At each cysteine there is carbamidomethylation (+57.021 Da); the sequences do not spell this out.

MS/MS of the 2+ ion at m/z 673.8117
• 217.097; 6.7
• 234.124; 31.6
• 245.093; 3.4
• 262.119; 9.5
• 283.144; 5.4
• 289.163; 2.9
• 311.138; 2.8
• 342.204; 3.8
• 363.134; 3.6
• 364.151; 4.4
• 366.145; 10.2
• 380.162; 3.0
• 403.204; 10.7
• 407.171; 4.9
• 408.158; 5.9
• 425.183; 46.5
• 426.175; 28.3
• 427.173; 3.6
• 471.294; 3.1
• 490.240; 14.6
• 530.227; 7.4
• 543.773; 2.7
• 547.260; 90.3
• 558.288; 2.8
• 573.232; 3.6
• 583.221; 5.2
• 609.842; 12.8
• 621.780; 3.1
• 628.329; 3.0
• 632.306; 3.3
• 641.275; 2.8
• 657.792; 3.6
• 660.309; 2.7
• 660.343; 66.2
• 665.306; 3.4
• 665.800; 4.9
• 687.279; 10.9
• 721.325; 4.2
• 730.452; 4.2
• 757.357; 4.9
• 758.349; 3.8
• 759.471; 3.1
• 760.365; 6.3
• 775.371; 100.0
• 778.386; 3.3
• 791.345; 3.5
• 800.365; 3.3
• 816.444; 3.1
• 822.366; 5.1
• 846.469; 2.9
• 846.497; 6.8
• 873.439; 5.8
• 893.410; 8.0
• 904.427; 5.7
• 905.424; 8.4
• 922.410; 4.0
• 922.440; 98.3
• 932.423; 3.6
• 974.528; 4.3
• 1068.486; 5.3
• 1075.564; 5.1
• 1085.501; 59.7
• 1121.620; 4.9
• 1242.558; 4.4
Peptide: NFYFDIGSNNR
Certainty: firm, 99%
Modifications: none
Cleavages seen: 8 of 10
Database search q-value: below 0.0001
Residues whose order the peaks leave open: N1-F2, N10-R11
Fragment matches:
- y2, 289.163
- y3, 403.204
- y4, 490.240
- y5, 547.260
- y6, 660.343
- y7, 775.371
- y8, 922.440
- y9, 1085.501
- b2, 262.119
- b3, 425.183
- b5, 687.279
- b6, 800.365
- y5-NH3, 530.227
- y7-H2O, 757.357
- y7-NH3, 758.349
- y8-H2O, 904.427
- y9-NH3, 1068.486
- b2-NH3, 245.093
- b3-H2O, 407.171
- b3-NH3, 408.158
- a2, 234.124
- internal FY-CO, 283.144
- internal FY, 311.138
- internal FYFD, 573.232

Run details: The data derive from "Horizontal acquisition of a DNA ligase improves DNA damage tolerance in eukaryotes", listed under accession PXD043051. Species: Adineta vaga. Recorded for this sample: material: whole animal soluble protein extract. Digested with trypsin. The mass spectrometer used for acquisition was timsTOF Pro.